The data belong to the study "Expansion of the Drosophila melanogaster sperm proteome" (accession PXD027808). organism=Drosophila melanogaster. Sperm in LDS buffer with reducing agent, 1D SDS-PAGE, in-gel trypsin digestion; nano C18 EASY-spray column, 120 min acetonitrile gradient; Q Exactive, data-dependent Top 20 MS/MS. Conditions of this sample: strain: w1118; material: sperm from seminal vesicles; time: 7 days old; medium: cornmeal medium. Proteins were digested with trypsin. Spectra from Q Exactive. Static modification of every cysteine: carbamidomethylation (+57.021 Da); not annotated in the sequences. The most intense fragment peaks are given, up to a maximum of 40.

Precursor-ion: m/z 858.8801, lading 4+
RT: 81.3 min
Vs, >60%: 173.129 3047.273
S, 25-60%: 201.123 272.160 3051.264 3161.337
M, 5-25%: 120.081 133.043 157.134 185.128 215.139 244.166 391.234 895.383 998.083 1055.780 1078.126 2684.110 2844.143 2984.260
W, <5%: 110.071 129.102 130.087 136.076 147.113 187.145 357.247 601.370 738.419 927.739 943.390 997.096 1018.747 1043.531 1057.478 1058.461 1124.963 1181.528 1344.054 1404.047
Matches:
1) SLAIGFCPSHDGGYFM(ox)YDCQEKDHPLFPK (0.90)
Modifications: oxidation on M16
Monoisotopic mass: 3431.5050 Da
Matched intensity: 66%
Bond coverage: 9 of 28
Taxon: Drosophila melanogaster
Explained peaks: 147.113 is y1, 244.166 is y2, 391.234 is y3, 601.370 is y5, 738.419 is y6, 2684.110 is y22, 895.383 is y22+++, 2844.143 is y23, 3161.337 is y26, 1078.126 is y27+++, 201.123 is b2, 272.160 is b3, 129.102 is y1-H2O, 130.087 is y1-NH3, 1058.461 is y16-H2O++, 2984.260 is y25-CH4SO, 173.129 is a2, 157.134 is LA-CO internal, 185.128 is LA internal, 110.071 is imm(H), 120.081 is imm(F), 133.043 is imm(C(cam)), 136.076 is imm(Y)